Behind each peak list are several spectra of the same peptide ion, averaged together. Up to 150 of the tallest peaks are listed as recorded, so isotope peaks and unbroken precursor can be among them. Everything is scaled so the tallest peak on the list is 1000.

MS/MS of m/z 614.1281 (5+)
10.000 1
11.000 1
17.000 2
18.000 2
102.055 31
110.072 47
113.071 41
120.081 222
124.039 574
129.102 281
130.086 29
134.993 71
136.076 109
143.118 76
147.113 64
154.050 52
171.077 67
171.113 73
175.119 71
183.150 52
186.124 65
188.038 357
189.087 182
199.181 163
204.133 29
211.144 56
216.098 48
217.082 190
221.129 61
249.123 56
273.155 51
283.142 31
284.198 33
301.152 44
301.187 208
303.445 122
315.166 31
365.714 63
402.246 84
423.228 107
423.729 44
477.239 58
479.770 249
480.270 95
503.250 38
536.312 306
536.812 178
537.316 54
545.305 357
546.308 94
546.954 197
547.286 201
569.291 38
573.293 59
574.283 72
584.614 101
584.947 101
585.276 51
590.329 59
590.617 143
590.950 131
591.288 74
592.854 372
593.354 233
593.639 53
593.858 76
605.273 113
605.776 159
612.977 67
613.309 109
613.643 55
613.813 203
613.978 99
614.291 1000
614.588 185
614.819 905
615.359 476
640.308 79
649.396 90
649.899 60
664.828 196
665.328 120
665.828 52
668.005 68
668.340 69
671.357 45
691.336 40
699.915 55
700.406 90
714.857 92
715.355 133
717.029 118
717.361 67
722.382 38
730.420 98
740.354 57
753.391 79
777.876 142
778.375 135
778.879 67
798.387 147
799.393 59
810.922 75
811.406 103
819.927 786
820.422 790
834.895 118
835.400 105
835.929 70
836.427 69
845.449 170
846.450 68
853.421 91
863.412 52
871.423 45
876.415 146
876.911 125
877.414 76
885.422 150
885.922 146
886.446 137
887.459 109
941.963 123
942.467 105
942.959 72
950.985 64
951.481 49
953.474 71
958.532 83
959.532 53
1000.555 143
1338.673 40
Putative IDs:
1) GNNRQIDIRGM(+15.99)GPENTLILIDGKPVSSR (probable)
Chemical formula: C128H220N42O43S
Monoisotopic mass: 3065.6040 Da
Explained intensity: 33%
Organism: Escherichia coli
Order not fixed by the main ion series: G1-D7, I8-G12, P13-E14, G22-K23, P24-S27
Fragment ions: [(102.055, "imm E"), (175.119, "y1"), (273.155, "y5²⁺"), (301.152, "DGK internal"), (365.714, "y7²⁺"), (423.228, "y8²⁺"), (423.729, "y8²⁺ isotope"), (479.770, "y9²⁺"), (480.270, "y9²⁺ isotope"), (536.312, "y10²⁺"), (536.812, "y10²⁺ isotope"), (537.316, "y10²⁺ 2nd isotope"), (545.305, "y5"), (546.308, "y5 isotope"), (590.617, "b16³⁺"), (590.950, "b16³⁺ isotope"), (591.288, "b16³⁺ 2nd isotope"), (592.854, "y11²⁺"), (593.354, "y11²⁺ isotope"), (593.858, "y11²⁺ 2nd isotope"), (649.396, "y12²⁺"), (649.899, "y12²⁺ isotope"), (664.828, "b12²⁺"), (665.328, "b12²⁺ isotope"), (665.828, "b12²⁺ 2nd isotope"), (699.915, "y13²⁺"), (700.406, "y13²⁺ isotope"), (730.420, "y7"), (777.876, "b14²⁺"), (778.375, "b14²⁺ isotope"), (778.879, "b14²⁺ 2nd isotope"), (798.387, "b7"), (799.393, "b7 isotope"), (834.895, "b15²⁺"), (835.400, "b15²⁺ isotope"), (845.449, "y8"), (846.450, "y8 isotope"), (876.415, "b16-H2O²⁺"), (876.911, "b16-H2O²⁺ isotope"), (877.414, "b16-H2O²⁺ 2nd isotope"), (885.422, "b16²⁺"), (885.922, "b16²⁺ isotope"), (941.963, "b17²⁺"), (942.467, "b17²⁺ isotope"), (942.959, "b17²⁺ 2nd isotope"), (958.532, "y9"), (959.532, "y9 isotope")]

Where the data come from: The analysed material came from Escherichia coli. Peptides were fragmented with HCD.